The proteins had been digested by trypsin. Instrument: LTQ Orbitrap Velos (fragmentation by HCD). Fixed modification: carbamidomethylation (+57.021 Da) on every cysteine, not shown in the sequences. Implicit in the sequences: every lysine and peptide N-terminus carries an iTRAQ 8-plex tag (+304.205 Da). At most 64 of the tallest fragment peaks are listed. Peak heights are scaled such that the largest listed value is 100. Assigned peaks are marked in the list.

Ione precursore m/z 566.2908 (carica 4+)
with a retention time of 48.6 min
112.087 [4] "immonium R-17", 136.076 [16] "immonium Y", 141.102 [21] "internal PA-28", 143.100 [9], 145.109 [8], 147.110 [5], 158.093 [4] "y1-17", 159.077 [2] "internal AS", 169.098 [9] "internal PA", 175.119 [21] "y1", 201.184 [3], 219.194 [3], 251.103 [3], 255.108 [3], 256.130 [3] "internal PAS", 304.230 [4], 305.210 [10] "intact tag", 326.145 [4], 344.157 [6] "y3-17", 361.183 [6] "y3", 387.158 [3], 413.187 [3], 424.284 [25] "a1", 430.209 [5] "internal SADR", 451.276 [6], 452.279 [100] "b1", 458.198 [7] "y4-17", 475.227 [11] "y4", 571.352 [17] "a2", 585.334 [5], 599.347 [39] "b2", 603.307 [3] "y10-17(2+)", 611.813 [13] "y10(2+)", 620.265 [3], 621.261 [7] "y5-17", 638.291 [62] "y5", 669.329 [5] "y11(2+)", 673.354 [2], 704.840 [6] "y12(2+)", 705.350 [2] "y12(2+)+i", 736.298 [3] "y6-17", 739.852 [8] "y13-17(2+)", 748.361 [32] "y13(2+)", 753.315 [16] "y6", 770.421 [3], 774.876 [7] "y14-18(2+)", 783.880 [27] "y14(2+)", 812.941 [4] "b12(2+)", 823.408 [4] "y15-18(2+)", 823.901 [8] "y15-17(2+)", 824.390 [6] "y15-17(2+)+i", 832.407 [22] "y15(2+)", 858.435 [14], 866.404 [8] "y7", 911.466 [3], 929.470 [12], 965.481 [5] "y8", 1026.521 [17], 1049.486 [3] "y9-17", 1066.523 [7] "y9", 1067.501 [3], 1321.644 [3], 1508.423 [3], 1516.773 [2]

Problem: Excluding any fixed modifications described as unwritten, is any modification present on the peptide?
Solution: Negative.

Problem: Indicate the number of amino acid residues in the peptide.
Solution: Its length is 17 residues.

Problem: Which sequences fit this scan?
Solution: FFPASADRTVIDYNGER, 99%

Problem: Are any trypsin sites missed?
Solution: Uncut after R8; total 1.

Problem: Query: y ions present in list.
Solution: y1, y3, y4, y5, y6, y7, y8, y9, y10, y11, y12, y13, y14 and y15.

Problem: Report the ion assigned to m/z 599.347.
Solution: You are looking at b2 at m/z 599.347, which corresponds to the first 2 residues (FF), charge 1+.